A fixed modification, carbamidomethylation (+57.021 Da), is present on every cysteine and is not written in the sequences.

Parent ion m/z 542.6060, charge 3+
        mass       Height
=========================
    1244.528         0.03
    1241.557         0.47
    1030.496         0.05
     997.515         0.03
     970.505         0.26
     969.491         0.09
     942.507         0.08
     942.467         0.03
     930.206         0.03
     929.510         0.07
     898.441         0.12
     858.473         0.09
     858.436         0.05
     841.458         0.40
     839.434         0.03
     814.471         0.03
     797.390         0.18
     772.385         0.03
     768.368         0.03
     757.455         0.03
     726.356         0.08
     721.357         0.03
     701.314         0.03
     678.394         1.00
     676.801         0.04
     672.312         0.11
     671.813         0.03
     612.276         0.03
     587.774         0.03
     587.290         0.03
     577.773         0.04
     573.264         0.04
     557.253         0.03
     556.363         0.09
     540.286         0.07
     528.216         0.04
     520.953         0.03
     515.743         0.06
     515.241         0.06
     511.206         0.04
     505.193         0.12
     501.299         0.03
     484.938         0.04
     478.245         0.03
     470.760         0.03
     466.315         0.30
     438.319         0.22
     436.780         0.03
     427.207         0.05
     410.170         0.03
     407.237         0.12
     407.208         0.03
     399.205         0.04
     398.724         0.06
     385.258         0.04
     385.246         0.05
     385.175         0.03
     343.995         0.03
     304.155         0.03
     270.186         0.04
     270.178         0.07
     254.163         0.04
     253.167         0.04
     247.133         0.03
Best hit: VAITPDMTAGELHDR
Chance of being right: 99%
Also possible: none in contention
PTMs: none; Formula: C68H112N20O24S; Calculated monoisotopic mass: 1624.7879 Da; Bond coverage: 8 of 14; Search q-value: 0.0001; Protein match: Methionyl-tRNA formyltransferase (fmt, Q576T0); Protein's organism: Brucella abortus
Ions assigned: y3 = 427.207; y4 = 540.286; y6 = 726.356; y7 = 797.390; y7++ = 399.205; y8 = 898.441; y9++ = 515.241; y11 = 1241.557; y12++ = 671.813; b4 = 385.246; y11-H2O++ = 612.276; y9++ iso1 = 515.743

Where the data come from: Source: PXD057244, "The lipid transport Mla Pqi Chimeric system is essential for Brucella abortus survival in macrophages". The sample analysed here came from Brucella abortus. Sample conditions: material: cell lysate; extract: Strep-tag affinity pull-down of MpcA (MagStrep XT beads). Protease used: trypsin. MS instrument: timsTOF Pro.